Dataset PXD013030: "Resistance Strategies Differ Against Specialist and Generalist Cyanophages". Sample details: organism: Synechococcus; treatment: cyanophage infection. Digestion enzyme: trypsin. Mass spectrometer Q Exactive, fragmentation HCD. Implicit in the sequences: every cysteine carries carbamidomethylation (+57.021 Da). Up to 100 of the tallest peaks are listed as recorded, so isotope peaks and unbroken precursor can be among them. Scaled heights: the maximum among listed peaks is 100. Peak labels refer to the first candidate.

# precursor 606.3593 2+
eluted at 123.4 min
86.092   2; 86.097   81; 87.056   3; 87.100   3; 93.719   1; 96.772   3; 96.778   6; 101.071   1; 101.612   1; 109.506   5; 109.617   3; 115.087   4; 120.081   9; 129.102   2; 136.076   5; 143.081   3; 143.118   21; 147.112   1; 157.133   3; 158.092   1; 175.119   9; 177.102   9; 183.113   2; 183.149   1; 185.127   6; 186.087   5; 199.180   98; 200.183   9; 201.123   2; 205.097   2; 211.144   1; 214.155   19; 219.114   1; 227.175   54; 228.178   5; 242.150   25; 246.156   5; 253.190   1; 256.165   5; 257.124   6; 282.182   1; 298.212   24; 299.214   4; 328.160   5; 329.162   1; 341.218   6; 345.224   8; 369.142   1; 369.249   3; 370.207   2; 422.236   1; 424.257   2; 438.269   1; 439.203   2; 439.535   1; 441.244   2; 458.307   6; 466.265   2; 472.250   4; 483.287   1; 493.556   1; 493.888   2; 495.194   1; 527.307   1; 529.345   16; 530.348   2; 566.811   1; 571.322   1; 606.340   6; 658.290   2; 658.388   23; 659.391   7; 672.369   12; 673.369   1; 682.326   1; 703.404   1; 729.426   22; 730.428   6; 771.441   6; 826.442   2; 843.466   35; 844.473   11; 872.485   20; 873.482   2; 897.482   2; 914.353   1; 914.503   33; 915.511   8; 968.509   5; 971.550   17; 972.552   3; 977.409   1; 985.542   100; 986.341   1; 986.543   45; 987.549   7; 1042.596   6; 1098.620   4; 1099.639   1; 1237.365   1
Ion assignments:
mz,ion
175.12,y1
246.16,y2
345.22,y3
458.31,y4
529.35,y5
658.39,y6
729.43,y7
843.47,y8
422.24,y8²⁺
914.50,y9
985.54,y10
1098.62,y11
227.18,b2
298.21,b3
369.25,b4
483.29,b5
158.09,y1-NH3
826.44,y8-NH3
897.48,y9-NH3
968.51,y10-NH3
466.27,b5-NH3
199.18,a2
115.09,int AA-CO
143.08,int AA
157.13,int IA-CO
185.13,int IA
186.09,int AN
256.17,int IAA
257.12,int AAN
328.16,int AANA
370.21,int IAAN
86.10,imm. L/I
87.06,imm. N
87.10,imm. L/I 13C
200.18,a2 13C
228.18,b2 13C
299.21,b3 13C
329.16,int AANA 13C
530.35,y5 13C
659.39,y6 13C
730.43,y7 13C
844.47,y8 13C
915.51,y9 13C
986.54,y10 13C
987.55,y10 13C2
Proposed sequence: IIAANAEAIVAR
Est. probability: 0.99
Modified residues: none | Elemental formula: C53H94N16O16 | Error: +0.6 ppm | Backbone bonds with an ion: 11 of 11 | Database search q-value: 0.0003 | Stretches of unproven order: none